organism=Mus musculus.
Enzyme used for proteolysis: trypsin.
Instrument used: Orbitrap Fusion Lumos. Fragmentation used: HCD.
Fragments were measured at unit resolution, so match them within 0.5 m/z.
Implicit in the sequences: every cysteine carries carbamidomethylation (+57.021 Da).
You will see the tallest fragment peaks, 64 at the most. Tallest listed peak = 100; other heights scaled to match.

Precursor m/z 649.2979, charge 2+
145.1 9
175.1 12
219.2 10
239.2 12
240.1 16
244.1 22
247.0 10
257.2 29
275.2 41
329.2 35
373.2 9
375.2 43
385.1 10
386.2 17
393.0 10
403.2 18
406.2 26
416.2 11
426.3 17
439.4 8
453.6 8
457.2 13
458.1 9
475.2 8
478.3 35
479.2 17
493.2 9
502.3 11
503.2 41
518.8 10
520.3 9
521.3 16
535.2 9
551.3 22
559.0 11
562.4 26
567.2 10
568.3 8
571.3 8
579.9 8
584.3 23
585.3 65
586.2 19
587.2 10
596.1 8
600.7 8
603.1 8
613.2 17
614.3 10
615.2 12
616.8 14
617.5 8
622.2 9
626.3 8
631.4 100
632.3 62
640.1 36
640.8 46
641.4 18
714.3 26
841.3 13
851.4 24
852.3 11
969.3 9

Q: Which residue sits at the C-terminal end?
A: R (arginine).

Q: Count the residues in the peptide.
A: Length: 12 residues.

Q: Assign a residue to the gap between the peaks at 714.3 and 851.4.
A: Measured gap 137.1 versus residue mass 137.1: a match to histidine (H).

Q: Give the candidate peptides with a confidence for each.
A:
1) SSSGQHQEQPGR (confidence 99%)

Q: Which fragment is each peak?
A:
175.1  b2 or y1
244.1  b3-H2O
329.2  y3
426.3  y7++
457.2  y4
518.8  y9++
562.4  y10++ or b11++
567.2  b6-NH3
584.3  b6
640.8  parent-H2O++
714.3  y6
841.3  b8
851.4  y7
852.3  y7 isotope
969.3  b9

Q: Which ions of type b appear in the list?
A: b6, b8 and b9.

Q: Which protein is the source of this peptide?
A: Proline-rich coiled-coil 2B (Prrc2b, F8WHT3), residues 941 to 952.

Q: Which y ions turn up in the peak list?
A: y3, y4, y6, y7 and y9.